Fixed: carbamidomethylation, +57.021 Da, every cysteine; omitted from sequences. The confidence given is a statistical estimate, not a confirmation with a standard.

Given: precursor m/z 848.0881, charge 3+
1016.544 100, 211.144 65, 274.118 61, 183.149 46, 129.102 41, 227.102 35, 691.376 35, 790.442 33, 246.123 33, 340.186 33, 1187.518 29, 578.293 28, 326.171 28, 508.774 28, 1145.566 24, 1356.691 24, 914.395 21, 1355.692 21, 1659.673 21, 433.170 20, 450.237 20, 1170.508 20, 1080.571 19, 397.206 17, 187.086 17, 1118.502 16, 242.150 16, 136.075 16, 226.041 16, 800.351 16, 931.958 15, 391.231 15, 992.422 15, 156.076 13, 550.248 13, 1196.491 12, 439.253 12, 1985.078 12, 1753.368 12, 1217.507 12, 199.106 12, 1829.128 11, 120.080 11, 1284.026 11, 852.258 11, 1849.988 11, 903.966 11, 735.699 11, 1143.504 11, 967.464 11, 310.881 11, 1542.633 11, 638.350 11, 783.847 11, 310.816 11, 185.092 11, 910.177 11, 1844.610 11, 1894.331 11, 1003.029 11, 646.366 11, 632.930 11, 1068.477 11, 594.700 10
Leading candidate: KVYMDYNATTPLEPEVIQAMTK - good, 90%
Molecular formula: C113H180N26O36S2 | Monoisotopic mass: 2541.2495 Da | Protein's organism: Homo sapiens | Observed mass: 2541.242 Da | Residues the ladder does not order: K1-Y3, M4-Y6, A8-T10, P11-L12, P14-E15, A19-K22
Peak assignments:
129.102	y1-H2O
136.075	Imm-Y
211.144	b2-NH3
326.171	int. PEV
340.186	int. PLE
391.231	b3
439.253	int. PEVI
450.237	y4
508.774	y9++
578.293	y5
638.350	int. PEVIQA
691.376	y6
790.442	y7
800.351	b6
914.395	b7
1016.544	y9
1068.477	b9-H2O
1145.566	y10
1170.508	b10-NH3
1187.518	b10
1355.692	y12
1356.691	y12 13C

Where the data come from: The sample was prepared from Homo sapiens. Experimental condition: clinical group: histologically normal; time: adult; material: retina; extract: basic reversed-phase peptide fractionation; method: basic reversed-phase fractionation, LTQ Orbitrap Elite; fraction: 14. The digestion used trypsin. Which fragmentation method? HCD.